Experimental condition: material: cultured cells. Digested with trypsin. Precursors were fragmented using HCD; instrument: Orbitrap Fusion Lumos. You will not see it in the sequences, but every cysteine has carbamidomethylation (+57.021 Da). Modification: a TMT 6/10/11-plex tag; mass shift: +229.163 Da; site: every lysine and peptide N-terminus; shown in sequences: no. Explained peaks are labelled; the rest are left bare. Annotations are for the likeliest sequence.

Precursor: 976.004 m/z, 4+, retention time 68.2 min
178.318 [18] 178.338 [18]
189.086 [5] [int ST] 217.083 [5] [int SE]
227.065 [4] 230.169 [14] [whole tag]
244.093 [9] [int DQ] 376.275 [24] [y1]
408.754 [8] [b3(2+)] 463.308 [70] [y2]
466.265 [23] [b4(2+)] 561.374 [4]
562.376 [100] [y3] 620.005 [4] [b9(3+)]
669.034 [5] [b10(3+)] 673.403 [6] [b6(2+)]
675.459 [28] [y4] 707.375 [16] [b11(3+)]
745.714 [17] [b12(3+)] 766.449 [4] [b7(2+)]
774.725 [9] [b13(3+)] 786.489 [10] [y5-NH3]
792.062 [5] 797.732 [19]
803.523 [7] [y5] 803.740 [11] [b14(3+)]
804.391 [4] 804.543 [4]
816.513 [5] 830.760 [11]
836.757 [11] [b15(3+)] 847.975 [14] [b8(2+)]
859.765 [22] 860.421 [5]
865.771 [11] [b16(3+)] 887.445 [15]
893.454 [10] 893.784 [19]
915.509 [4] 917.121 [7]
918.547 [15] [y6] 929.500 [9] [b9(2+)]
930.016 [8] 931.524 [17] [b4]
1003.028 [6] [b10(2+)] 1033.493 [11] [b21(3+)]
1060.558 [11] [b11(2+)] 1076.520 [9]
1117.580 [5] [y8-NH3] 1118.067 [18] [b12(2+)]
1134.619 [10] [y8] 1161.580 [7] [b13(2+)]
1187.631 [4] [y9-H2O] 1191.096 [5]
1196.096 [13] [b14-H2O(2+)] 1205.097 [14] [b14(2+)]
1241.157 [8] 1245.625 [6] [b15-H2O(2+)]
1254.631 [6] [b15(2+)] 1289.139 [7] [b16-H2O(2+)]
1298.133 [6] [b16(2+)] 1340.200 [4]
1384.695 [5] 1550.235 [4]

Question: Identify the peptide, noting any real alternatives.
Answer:
  NKDDGKWYYFDDSSVSTASEDQIVSK 98%

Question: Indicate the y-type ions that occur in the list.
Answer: y1, y2, y3, y4, y5, y6 and y8.

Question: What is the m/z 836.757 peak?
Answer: It is b15(3+) at m/z 836.757: the first 15 residues (NKDDGKWYYFDDSSV), charge 3+.

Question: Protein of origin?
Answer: Ubiquitin carboxyl-terminal hydrolase 15 (USP15, Q9Y4E8), residues 898 to 923.